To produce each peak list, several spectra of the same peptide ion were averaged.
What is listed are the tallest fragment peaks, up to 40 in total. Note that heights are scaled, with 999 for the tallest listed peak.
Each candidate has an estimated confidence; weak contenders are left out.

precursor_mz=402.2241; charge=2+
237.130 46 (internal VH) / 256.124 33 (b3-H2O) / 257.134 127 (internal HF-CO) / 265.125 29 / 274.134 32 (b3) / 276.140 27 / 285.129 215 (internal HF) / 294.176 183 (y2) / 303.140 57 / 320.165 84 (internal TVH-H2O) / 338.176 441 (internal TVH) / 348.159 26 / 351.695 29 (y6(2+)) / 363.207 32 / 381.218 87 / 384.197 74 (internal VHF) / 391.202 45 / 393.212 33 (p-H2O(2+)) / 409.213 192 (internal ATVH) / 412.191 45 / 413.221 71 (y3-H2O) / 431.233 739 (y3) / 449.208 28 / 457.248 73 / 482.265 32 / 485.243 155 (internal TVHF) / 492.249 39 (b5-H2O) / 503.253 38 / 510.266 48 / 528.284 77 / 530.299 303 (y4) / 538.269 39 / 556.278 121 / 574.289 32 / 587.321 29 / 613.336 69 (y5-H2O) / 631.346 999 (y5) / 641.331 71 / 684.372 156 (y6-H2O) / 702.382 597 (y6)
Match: TATVHFK
Certainty: secure, 99%
Monoisotopic mass: 802.4337 Da
Explained intensity: 83%
Cleavages seen: 5 of 6
Residues the ladder does not order: F6-K7

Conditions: The biological source of the sample is Zea mays. The technique used to fragment the peptides was CID.